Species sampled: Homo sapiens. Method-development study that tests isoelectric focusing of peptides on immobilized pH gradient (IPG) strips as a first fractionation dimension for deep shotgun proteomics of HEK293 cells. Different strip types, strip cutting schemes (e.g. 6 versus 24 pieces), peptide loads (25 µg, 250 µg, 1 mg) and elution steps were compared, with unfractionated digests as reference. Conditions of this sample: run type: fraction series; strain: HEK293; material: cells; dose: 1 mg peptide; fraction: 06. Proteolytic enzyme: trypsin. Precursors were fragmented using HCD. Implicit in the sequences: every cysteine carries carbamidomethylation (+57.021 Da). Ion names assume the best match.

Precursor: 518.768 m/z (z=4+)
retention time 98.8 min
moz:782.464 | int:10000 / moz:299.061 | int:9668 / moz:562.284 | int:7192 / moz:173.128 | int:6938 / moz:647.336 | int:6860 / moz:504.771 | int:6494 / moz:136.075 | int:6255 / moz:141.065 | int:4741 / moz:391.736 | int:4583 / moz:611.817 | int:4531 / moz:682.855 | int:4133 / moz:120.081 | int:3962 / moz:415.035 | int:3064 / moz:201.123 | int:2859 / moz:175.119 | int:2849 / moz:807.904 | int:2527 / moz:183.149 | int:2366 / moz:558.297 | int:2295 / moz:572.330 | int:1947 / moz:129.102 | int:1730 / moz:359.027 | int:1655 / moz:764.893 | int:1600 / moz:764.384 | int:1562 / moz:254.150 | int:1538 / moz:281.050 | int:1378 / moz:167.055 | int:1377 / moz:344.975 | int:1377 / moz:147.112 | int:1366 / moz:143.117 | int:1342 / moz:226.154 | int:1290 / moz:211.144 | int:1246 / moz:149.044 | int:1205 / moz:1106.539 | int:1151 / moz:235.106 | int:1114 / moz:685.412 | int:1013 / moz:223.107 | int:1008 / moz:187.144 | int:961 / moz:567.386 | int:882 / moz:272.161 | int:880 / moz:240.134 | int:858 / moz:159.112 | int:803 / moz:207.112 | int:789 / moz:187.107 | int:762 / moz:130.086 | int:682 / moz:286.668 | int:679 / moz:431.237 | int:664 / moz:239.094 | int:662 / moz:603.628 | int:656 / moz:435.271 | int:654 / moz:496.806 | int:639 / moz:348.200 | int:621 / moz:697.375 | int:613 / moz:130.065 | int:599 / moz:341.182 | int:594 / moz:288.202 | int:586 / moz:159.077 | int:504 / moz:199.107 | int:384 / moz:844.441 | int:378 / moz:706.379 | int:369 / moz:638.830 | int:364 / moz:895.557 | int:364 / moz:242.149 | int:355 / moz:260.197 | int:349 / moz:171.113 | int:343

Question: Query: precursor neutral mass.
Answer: It is 2071.043 Da, since (m/z − 1.00728) × 4 gives that value.

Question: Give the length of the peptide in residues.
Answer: 19 residues.

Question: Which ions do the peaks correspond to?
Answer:
  175.119 y1 +R
  558.297 y5
  431.237 y7^2 +FR
  504.771 y8^2 +F
  562.284 y9^2 +D
  611.817 y10^2 +V
  647.336 y11^2 +A
  682.855 y12^2 +A
  764.384 y13^2 +Y
  807.904 y14^2 +S
  201.123 b2 +SL
  272.161 b3 +A
  697.375 y6-17
  844.441 y7-17
  1106.539 y9-17
  638.830 y11-17^2
  254.150 b3-18
  341.182 b4-18
  173.128 a2
  141.065 internal-AS-18
  143.117 internal-AV-28
  159.077 internal-AS
  159.112 internal-SV-28
  171.113 internal-AV
  187.107 internal-SV
  207.112 internal-YA-28
  235.106 internal-YA
  242.149 internal-AAV
  120.081 immonium F
  136.075 immonium Y
  764.893 y13^2 iso1

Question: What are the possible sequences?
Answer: SLASVSYAAVDFFRPSAQR 0.99